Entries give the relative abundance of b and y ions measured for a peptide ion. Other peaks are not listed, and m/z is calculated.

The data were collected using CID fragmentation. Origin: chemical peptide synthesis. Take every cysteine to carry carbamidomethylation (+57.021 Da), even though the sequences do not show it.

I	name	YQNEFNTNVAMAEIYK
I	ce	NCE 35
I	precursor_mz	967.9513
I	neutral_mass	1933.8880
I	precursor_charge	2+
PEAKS
Peak: 292.129 / 8.0 = b2
Peak: 310.176 / 10.0 = y2
Peak: 406.172 / 5.0 = b3
Peak: 423.260 / 15.0 = y3
Peak: 535.215 / 17.0 = b4
Peak: 552.303 / 24.0 = y4
Peak: 623.340 / 38.0 = y5
Peak: 682.283 / 14.0 = b5
Peak: 700.848 / 2.0 = y12^2+
Peak: 754.380 / 43.0 = y6
Peak: 796.326 / 12.0 = b6
Peak: 822.390 / 16.0 = y14^2+
Peak: 825.417 / 100.0 = y7
Peak: 886.420 / 4.0 = y15^2+
Peak: 897.374 / 8.0 = b7
Peak: 924.486 / 29.0 = y8
Peak: 1011.417 / 3.0 = b8
Peak: 1038.529 / 44.0 = y9
Peak: 1110.485 / 20.0 = b9
Peak: 1139.577 / 52.0 = y10
Peak: 1181.522 / 11.0 = b10
Peak: 1253.620 / 78.0 = y11
Peak: 1312.563 / 9.0 = b11
Peak: 1383.600 / 18.0 = b12
Peak: 1400.688 / 62.0 = y12
Peak: 1512.642 / 11.0 = b13
Peak: 1529.730 / 16.0 = y13
Peak: 1625.726 / 10.0 = b14
Peak: 1643.773 / 37.0 = y14
Peak: 1771.832 / 3.0 = y15
Peak: 1788.790 / 3.0 = b15
//

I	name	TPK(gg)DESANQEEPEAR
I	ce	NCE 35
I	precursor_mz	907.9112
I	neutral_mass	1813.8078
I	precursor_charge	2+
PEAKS
Peak: 375.199 / 1.0 = y3
Peak: 441.246 / 14.0 = b3
Peak: 472.251 / 100.0 = y4
Peak: 556.273 / 13.0 = b4
Peak: 601.294 / 37.0 = y5
Peak: 685.315 / 16.0 = b5
Peak: 730.337 / 24.0 = y6
Peak: 772.347 / 9.0 = b6
Peak: 808.861 / 49.0 = y13^2+
Peak: 843.384 / 20.0 = b7
Peak: 857.387 / 47.0 = y14^2+
Peak: 858.395 / 22.0 = y7
Peak: 957.427 / 10.0 = b8
Peak: 972.438 / 32.0 = y8
Peak: 1043.475 / 21.0 = y9
Peak: 1085.486 / 9.0 = b9
Peak: 1130.507 / 41.0 = y10
Peak: 1214.528 / 18.0 = b10
Peak: 1259.550 / 27.0 = y11
Peak: 1343.571 / 58.0 = b11
Peak: 1374.577 / 35.0 = y12
Peak: 1440.624 / 1.0 = b12
Peak: 1569.666 / 8.0 = b13
Peak: 1616.715 / 6.0 = y13
Peak: 1640.703 / 5.0 = b14
//

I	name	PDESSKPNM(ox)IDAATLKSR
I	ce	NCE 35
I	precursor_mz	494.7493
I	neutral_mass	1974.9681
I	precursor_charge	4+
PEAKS
Peak: 175.119 / 3.6 = y1
Peak: 213.087 / 10.7 = b2
Peak: 262.151 / 5.4 = y2
Peak: 302.692 / 7.1 = y5^2+
Peak: 338.211 / 3.6 = y6^2+
Peak: 342.130 / 7.1 = b3
Peak: 373.730 / 16.1 = y7^2+
Peak: 374.538 / 7.1 = y10^3+
Peak: 390.246 / 14.3 = y3
Peak: 428.196 / 1.8 = b8^2+
Peak: 429.162 / 33.9 = b4
Peak: 431.243 / 7.1 = y8^2+
Peak: 444.903 / 8.9 = y12^3+
Peak: 487.785 / 5.4 = y9^2+
Peak: 501.713 / 1.8 = b9^2+
Peak: 503.330 / 8.9 = y4
Peak: 516.194 / 3.6 = b5
Peak: 516.612 / 14.3 = y14^3+
Peak: 545.623 / 39.3 = y15^3+
Peak: 558.255 / 5.4 = b10^2+
Peak: 561.303 / 17.9 = y10^2+
Peak: 572.282 / 16.1 = b16^3+
Peak: 588.637 / 92.9 = y16^3+
Peak: 601.293 / 7.1 = b17^3+
Peak: 604.378 / 14.3 = y5
Peak: 615.769 / 14.3 = b11^2+
Peak: 618.324 / 3.6 = y11^2+
Peak: 626.979 / 100.0 = y17^3+
Peak: 644.289 / 5.4 = b6
Peak: 651.288 / 5.4 = b12^2+
Peak: 666.851 / 19.6 = y12^2+
Peak: 675.415 / 5.4 = y6
Peak: 686.806 / 3.6 = b13^2+
Peak: 730.898 / 1.8 = y13^2+
Peak: 746.452 / 3.6 = y7
Peak: 774.414 / 3.6 = y14^2+
Peak: 817.930 / 7.1 = y15^2+
Peak: 861.479 / 3.6 = y8
//

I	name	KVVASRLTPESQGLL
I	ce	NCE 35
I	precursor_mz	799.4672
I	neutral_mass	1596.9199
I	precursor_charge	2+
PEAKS
Peak: 398.276 / 1.0 = b4
Peak: 430.266 / 1.0 = y4
Peak: 517.298 / 4.0 = y5
Peak: 584.838 / 2.0 = b11^2+
Peak: 641.409 / 5.0 = b6
Peak: 648.867 / 13.0 = b12^2+
Peak: 677.378 / 18.0 = b13^2+
Peak: 685.886 / 3.0 = y13^2+
Peak: 733.920 / 100.0 = b14^2+
Peak: 735.420 / 4.0 = y14^2+
Peak: 743.393 / 65.0 = y7
Peak: 754.493 / 8.0 = b7
Peak: 844.441 / 5.0 = y8
Peak: 855.541 / 67.0 = b8
Peak: 957.525 / 2.0 = y9
Peak: 1081.636 / 13.0 = b10
Peak: 1113.626 / 2.0 = y10
Peak: 1168.668 / 4.0 = b11
Peak: 1200.658 / 4.0 = y11
Peak: 1271.695 / 4.0 = y12
Peak: 1296.727 / 1.0 = b12
Peak: 1353.749 / 1.0 = b13
Peak: 1370.764 / 8.0 = y13
Peak: 1469.832 / 2.0 = y14
//

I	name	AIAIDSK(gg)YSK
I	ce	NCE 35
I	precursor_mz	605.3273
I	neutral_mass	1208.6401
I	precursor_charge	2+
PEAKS
Peak: 185.128 / 19.0 = b2
Peak: 234.145 / 8.0 = y2
Peak: 256.166 / 38.0 = b3
Peak: 363.693 / 2.0 = y5^2+
Peak: 369.250 / 10.0 = b4
Peak: 397.208 / 15.0 = y3
Peak: 407.227 / 1.0 = b7^2+
Peak: 421.206 / 5.0 = y6^2+
Peak: 477.748 / 12.0 = y7^2+
Peak: 484.277 / 19.0 = b5
Peak: 488.759 / 5.0 = b8^2+
Peak: 513.267 / 100.0 = y8^2+
Peak: 532.275 / 6.0 = b9^2+
Peak: 569.809 / 18.0 = y9^2+
Peak: 571.309 / 14.0 = b6
Peak: 639.346 / 10.0 = y4
Peak: 726.378 / 36.0 = y5
Peak: 813.446 / 29.0 = b7
Peak: 841.405 / 91.0 = y6
Peak: 954.489 / 52.0 = y7
Peak: 976.510 / 12.0 = b8
Peak: 1025.526 / 75.0 = y8
Peak: 1063.542 / 20.0 = b9
//

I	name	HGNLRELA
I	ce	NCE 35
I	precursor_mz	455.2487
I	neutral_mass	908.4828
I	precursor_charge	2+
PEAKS
Peak: 195.088 / 25.0 = b2
Peak: 203.139 / 4.0 = y2
Peak: 289.662 / 6.0 = b5^2+
Peak: 309.131 / 5.0 = b3
Peak: 354.183 / 33.0 = b6^2+
Peak: 410.725 / 82.0 = b7^2+
Peak: 422.215 / 7.0 = b4
Peak: 488.283 / 8.0 = y4
Peak: 578.316 / 3.0 = b5
Peak: 601.367 / 16.0 = y5
Peak: 707.358 / 4.0 = b6
Peak: 715.410 / 40.0 = y6
Peak: 772.431 / 100.0 = y7
Peak: 820.442 / 1.0 = b7
//

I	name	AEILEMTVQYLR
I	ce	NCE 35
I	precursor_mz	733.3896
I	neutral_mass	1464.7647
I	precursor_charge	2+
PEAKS
Peak: 288.203 / 21.0 = y2
Peak: 314.171 / 24.0 = b3
Peak: 427.255 / 16.0 = b4
Peak: 451.266 / 82.0 = y3
Peak: 520.266 / 2.0 = y8^2+
Peak: 556.298 / 33.0 = b5
Peak: 576.808 / 5.0 = y9^2+
Peak: 579.325 / 100.0 = y4
Peak: 633.350 / 36.0 = y10^2+
Peak: 678.393 / 58.0 = y5
Peak: 687.338 / 42.0 = b6
Peak: 697.871 / 3.0 = y11^2+
Peak: 779.441 / 67.0 = y6
Peak: 788.386 / 32.0 = b7
Peak: 887.454 / 47.0 = b8
Peak: 910.482 / 96.0 = y7
Peak: 1015.513 / 41.0 = b9
Peak: 1039.524 / 73.0 = y8
Peak: 1152.608 / 33.0 = y9
Peak: 1178.576 / 31.0 = b10
Peak: 1265.692 / 6.0 = y10
Peak: 1291.660 / 36.0 = b11
//

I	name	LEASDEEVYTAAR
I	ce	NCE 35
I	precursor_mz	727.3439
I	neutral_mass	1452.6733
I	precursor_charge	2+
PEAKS
Peak: 243.134 / 21.0 = b2
Peak: 246.156 / 7.0 = y2
Peak: 314.171 / 11.0 = b3
Peak: 317.193 / 13.0 = y3
Peak: 401.203 / 5.0 = b4
Peak: 418.241 / 40.0 = y4
Peak: 516.230 / 12.0 = b5
Peak: 581.304 / 100.0 = y5
Peak: 606.281 / 21.0 = y11^2+
Peak: 645.273 / 10.0 = b6
Peak: 670.802 / 4.0 = y12^2+
Peak: 680.373 / 41.0 = y6
Peak: 774.315 / 14.0 = b7
Peak: 809.415 / 46.0 = y7
Peak: 873.384 / 34.0 = b8
Peak: 938.458 / 37.0 = y8
Peak: 1036.447 / 19.0 = b9
Peak: 1053.485 / 29.0 = y9
Peak: 1137.495 / 7.0 = b10
Peak: 1140.517 / 43.0 = y10
Peak: 1208.532 / 5.0 = b11
Peak: 1211.554 / 83.0 = y11
Peak: 1279.569 / 5.0 = b12
Peak: 1340.596 / 2.0 = y12
//

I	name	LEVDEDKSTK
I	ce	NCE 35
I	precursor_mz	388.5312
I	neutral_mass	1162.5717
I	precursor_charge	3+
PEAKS
Peak: 232.147 / 1.0 = y4^2+
Peak: 243.134 / 16.0 = b2
Peak: 289.661 / 10.0 = y5^2+
Peak: 354.182 / 4.0 = y6^2+
Peak: 411.696 / 6.0 = y7^2+
Peak: 457.229 / 1.0 = b4
Peak: 461.230 / 100.0 = y8^2+
Peak: 525.751 / 32.0 = y9^2+
Peak: 586.272 / 1.0 = b5
//

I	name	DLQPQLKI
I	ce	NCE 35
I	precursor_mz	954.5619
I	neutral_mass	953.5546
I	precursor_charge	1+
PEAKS
Peak: 357.177 / 5.0 = b3
Peak: 373.281 / 5.0 = y3
Peak: 454.230 / 10.0 = b4
Peak: 501.340 / 1.0 = y4
Peak: 582.288 / 6.0 = b5
Peak: 598.392 / 100.0 = y5
Peak: 695.372 / 39.0 = b6
Peak: 726.451 / 2.0 = y6
Peak: 823.467 / 5.0 = b7
Peak: 839.535 / 33.0 = y7
//

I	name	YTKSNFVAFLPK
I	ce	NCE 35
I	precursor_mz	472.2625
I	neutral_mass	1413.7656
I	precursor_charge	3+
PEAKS
Peak: 244.166 / 4.0 = y2
Peak: 265.118 / 3.0 = b2
Peak: 288.181 / 6.0 = y5^2+
Peak: 337.715 / 7.0 = y6^2+
Peak: 357.250 / 19.0 = y3
Peak: 371.182 / 14.0 = b6^2+
Peak: 393.213 / 3.0 = b3
Peak: 411.250 / 7.0 = y7^2+
Peak: 420.716 / 38.0 = b7^2+
Peak: 456.235 / 9.0 = b8^2+
Peak: 504.318 / 20.0 = y4
Peak: 575.355 / 100.0 = y5
Peak: 575.835 / 33.0 = y10^2+
Peak: 586.311 / 1.0 = b10^2+
Peak: 594.288 / 3.0 = b5
Peak: 626.358 / 4.0 = y11^2+
Peak: 674.424 / 19.0 = y6
Peak: 741.357 / 33.0 = b6
Peak: 840.425 / 4.0 = b7
//

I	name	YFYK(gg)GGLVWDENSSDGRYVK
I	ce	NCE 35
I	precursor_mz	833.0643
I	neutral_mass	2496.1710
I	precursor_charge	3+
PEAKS
Peak: 283.176 / 14.9 = y4^2+
Peak: 311.139 / 10.5 = b2
Peak: 311.687 / 3.0 = y5^2+
Peak: 456.233 / 1.5 = y8^2+
Peak: 474.202 / 4.5 = b3
Peak: 513.254 / 4.5 = y9^2+
Peak: 577.775 / 10.5 = y10^2+
Peak: 622.367 / 10.5 = y5
Peak: 635.289 / 4.5 = y11^2+
Peak: 716.340 / 20.9 = b4
Peak: 728.329 / 22.4 = y12^2+
Peak: 737.394 / 3.0 = y6
Peak: 773.362 / 4.5 = b5
Peak: 777.863 / 6.0 = y13^2+
Peak: 793.867 / 3.0 = b12^2+
Peak: 824.426 / 4.5 = y7
Peak: 862.916 / 9.0 = y15^2+
Peak: 880.899 / 1.5 = b14^2+
Peak: 891.426 / 74.6 = y16^2+
Peak: 911.458 / 3.0 = y8
Peak: 943.467 / 3.0 = b7
Peak: 1012.495 / 61.2 = y17^2+
Peak: 1025.501 / 3.0 = y9
Peak: 1042.536 / 6.0 = b8
Peak: 1044.974 / 1.5 = b17^2+
Peak: 1094.027 / 100.0 = y18^2+
Peak: 1126.506 / 1.5 = b18^2+
Peak: 1154.544 / 3.0 = y10
Peak: 1167.561 / 6.0 = y19^2+
Peak: 1176.040 / 9.0 = b19^2+
Peak: 1269.571 / 1.5 = y11
Peak: 1343.642 / 1.5 = b10
//